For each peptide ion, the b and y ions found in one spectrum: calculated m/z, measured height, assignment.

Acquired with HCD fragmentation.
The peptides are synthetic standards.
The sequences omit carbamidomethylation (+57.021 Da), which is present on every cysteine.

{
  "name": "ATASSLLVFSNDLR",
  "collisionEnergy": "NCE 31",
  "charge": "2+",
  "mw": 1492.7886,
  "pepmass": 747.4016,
  "peak_mz": [173.092, 175.119, 288.203, 517.273, 531.277, 604.305, 644.361, 751.373, 850.442, 963.526, 1076.610, 1163.642, 1250.674, 1321.711],
  "I": [25, 32, 31, 11, 9, 40, 12, 92, 100, 75, 17, 19, 19, 11],
  "ann": ["b2+", "y1+", "y2+", "y4+", "b6+", "y5+", "b7+", "y6+", "y7+", "y8+", "y9+", "y10+", "y11+", "y12+"]
}

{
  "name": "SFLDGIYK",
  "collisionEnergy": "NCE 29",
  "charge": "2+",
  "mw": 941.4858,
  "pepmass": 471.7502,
  "peak_mz": [147.113, 235.108, 310.176, 348.192, 354.700, 423.260, 428.234, 463.219, 480.282, 520.240, 595.309, 633.324, 708.393, 855.461],
  "I": [4, 31, 26, 1, 1, 1, 2, 1, 19, 1, 34, 1, 100, 5],
  "ann": ["y1+", "b2+", "y2+", "b3+", "y6++", "y3+", "y7++", "b4+", "y4+", "b5+", "y5+", "b6+", "y6+", "y7+"]
}

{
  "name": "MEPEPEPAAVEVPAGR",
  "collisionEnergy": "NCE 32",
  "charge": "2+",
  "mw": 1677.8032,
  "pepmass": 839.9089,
  "peak_mz": [175.119, 232.140, 261.090, 303.178, 358.143, 400.230, 483.772, 487.186, 499.299, 548.293, 596.820, 628.341, 661.341, 709.867, 713.281, 727.410, 798.447, 869.484, 966.537, 1095.579, 1180.519, 1192.632, 1321.675, 1418.727],
  "I": [3, 1, 21, 1, 5, 38, 72, 7, 18, 1, 52, 22, 2, 31, 2, 19, 19, 8, 100, 7, 6, 96, 5, 15],
  "ann": ["y1+", "y2+", "b2+", "y3+", "b3+", "y4+", "y10++", "b4+", "y5+", "y11++", "y12++", "y6+", "y13++", "y14++", "b6+", "y7+", "y8+", "y9+", "y10+", "y11+", "b11+", "y12+", "y13+", "y14+"]
}

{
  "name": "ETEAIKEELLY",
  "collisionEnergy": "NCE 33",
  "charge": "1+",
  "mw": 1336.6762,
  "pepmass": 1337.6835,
  "peak_mz": [231.098, 360.140, 431.177, 544.261, 672.356, 794.429, 801.399, 930.441, 1043.526, 1156.610],
  "I": [7, 32, 100, 41, 13, 34, 59, 69, 47, 21],
  "ann": ["b2+", "b3+", "b4+", "b5+", "b6+", "y6+", "b7+", "b8+", "b9+", "b10+"]
}

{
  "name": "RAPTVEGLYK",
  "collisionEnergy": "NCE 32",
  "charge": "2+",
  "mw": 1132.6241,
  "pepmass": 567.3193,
  "peak_mz": [147.113, 228.146, 263.161, 310.176, 327.682, 356.193, 412.735, 423.260, 426.246, 453.750, 480.282, 489.269, 494.267, 525.314, 609.324, 654.357, 708.393, 711.378, 809.440, 824.462, 906.493, 977.530, 987.526],
  "I": [66, 6, 1, 84, 12, 17, 3, 5, 5, 4, 22, 1, 1, 12, 7, 26, 2, 68, 1, 100, 6, 4, 40],
  "ann": ["y1+", "b2+", "b5++", "y2+", "b6++", "b7++", "b8++", "y3+", "b4+", "y8++", "y4+", "y9++", "b9++", "b5+", "y5+", "b6+", "y6+", "b7+", "y7+", "b8+", "y8+", "y9+", "b9+"]
}

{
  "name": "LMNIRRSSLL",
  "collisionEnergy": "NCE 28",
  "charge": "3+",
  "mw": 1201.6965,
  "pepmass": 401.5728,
  "peak_mz": [132.102, 245.132, 245.186, 422.772, 436.250, 479.793, 536.308, 545.313, 575.351, 958.525],
  "I": [4, 1, 1, 1, 1, 30, 6, 100, 1, 1],
  "ann": ["y1+", "b2+", "y2+", "y7++", "b7++", "y8++", "b9++", "y9++", "y5+", "b8+"]
}

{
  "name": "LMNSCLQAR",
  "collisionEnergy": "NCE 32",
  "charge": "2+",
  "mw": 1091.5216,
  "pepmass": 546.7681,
  "peak_mz": [175.119, 245.132, 487.299, 647.329, 734.361, 848.404, 979.445],
  "I": [27, 16, 9, 19, 44, 100, 20],
  "ann": ["y1+", "b2+", "y4+", "y5+", "y6+", "y7+", "y8+"]
}

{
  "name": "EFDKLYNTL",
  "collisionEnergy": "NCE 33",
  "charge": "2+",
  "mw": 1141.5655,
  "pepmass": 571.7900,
  "peak_mz": [132.102, 233.150, 277.118, 347.193, 392.145, 510.256, 623.340, 633.324, 796.388, 866.462, 910.430, 1011.478, 1013.530],
  "I": [80, 100, 9, 6, 4, 4, 4, 27, 19, 32, 19, 5, 4],
  "ann": ["y1+", "y2+", "b2+", "y3+", "b3+", "y4+", "y5+", "b5+", "b6+", "y7+", "b7+", "b8+", "y8+"]
}

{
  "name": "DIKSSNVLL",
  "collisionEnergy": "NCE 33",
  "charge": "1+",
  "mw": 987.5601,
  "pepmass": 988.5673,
  "peak_mz": [229.118, 245.186, 344.254, 357.213, 444.245, 531.277, 632.361, 645.320, 744.389, 760.456, 857.473, 873.540],
  "I": [18, 8, 2, 44, 88, 36, 2, 54, 100, 50, 49, 13],
  "ann": ["b2+", "y2+", "y3+", "b3+", "b4+", "b5+", "y6+", "b6+", "b7+", "y7+", "b8+", "y8+"]
}

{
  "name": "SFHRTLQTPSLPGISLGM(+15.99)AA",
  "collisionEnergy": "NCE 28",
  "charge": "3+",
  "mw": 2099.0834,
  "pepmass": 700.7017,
  "peak_mz": [161.092, 235.108, 308.127, 365.149, 371.703, 372.167, 435.733, 478.233, 486.257, 528.268, 534.783, 578.299, 629.315, 634.841, 678.349, 683.367, 711.878, 742.399, 768.420, 811.936, 832.423, 868.478, 870.458, 896.989, 945.507, 970.507, 971.506, 1155.591, 1268.675, 1422.749],
  "I": [61, 3, 32, 23, 3, 7, 26, 17, 43, 10, 5, 62, 7, 85, 6, 10, 100, 13, 89, 83, 34, 7, 41, 72, 4, 28, 67, 14, 96, 4],
  "ann": ["y2+", "b2+", "y3+", "y4+", "b6++", "b3+", "b7++", "y5+", "b8++", "b4+", "b9++", "b10++", "b5+", "b11++", "y7+", "b12++", "b13++", "b6+", "b14++", "b15++", "y9+", "b16++", "b7+", "b17++", "y10+", "b18++", "b8+", "b10+", "b11+", "b13+"]
}

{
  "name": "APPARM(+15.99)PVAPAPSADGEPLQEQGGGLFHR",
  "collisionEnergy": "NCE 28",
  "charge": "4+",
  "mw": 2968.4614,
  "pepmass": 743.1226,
  "peak_mz": [169.097, 175.119, 266.150, 312.178, 320.665, 343.690, 418.726, 454.245, 459.246, 500.752, 502.771, 538.289, 547.266, 564.781, 572.330, 621.323, 629.352, 630.332, 632.306, 669.849, 686.373, 688.336, 723.364, 734.371, 743.395, 762.881, 820.395, 836.445, 855.913, 871.453, 878.435, 899.429, 907.482, 921.464, 934.464, 947.956, 983.474, 985.494, 1000.496, 1004.535, 1032.001, 1067.519, 1075.572, 1128.554, 1241.639, 1338.691, 1524.755, 1639.782],
  "I": [23, 9, 2, 6, 2, 1, 18, 16, 6, 1, 9, 7, 2, 3, 1, 1, 4, 2, 11, 24, 5, 3, 1, 4, 100, 6, 5, 11, 4, 14, 3, 6, 31, 9, 8, 31, 4, 2, 14, 1, 11, 5, 10, 8, 2, 16, 3, 1],
  "ann": ["b2+", "y1+", "b3+", "y2+", "b6++", "y6++", "b8++", "b9++", "y3+", "y9++", "b10++", "b11++", "y15+++", "y10++", "y4+", "y11++", "y5+", "b13++", "y18+++", "y12++", "y6+", "y20+++", "b15++", "y13++", "y7+", "y14++", "y15++", "b8+", "y16++", "y8+", "y25+++", "y17++", "b9+", "b19++", "y27+++", "y18++", "y19++", "b20++", "y9+", "b10+", "y20++", "y21++", "b11+", "y10+", "y11+", "y12+", "y14+", "y15+"]
}

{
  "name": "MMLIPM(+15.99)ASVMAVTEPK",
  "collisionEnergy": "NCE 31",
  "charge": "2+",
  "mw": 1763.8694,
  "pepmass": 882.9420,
  "peak_mz": [147.113, 244.166, 263.088, 373.208, 376.172, 474.256, 489.256, 573.324, 638.817, 644.361, 695.359, 775.402, 874.470, 961.502, 1032.539, 1179.575, 1276.628, 1389.712],
  "I": [1, 18, 100, 5, 99, 5, 4, 4, 75, 5, 7, 11, 6, 8, 14, 2, 71, 2],
  "ann": ["y1+", "y2+", "b2+", "y3+", "b3+", "y4+", "b4+", "y5+", "y12++", "y6+", "y13++", "y7+", "y8+", "y9+", "y10+", "y11+", "y12+", "y13+"]
}

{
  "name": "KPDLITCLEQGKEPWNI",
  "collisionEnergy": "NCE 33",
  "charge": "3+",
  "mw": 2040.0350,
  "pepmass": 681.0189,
  "peak_mz": [132.102, 226.155, 246.145, 341.182, 454.266, 529.277, 567.350, 668.398, 756.890, 805.416, 828.428, 843.436, 898.456, 941.512, 1070.555],
  "I": [58, 21, 45, 21, 31, 48, 74, 33, 46, 26, 100, 35, 16, 68, 39],
  "ann": ["y1+", "b2+", "y2+", "b3+", "b4+", "y4+", "b5+", "b6+", "b13++", "b14++", "b7+", "y7+", "b15++", "b8+", "b9+"]
}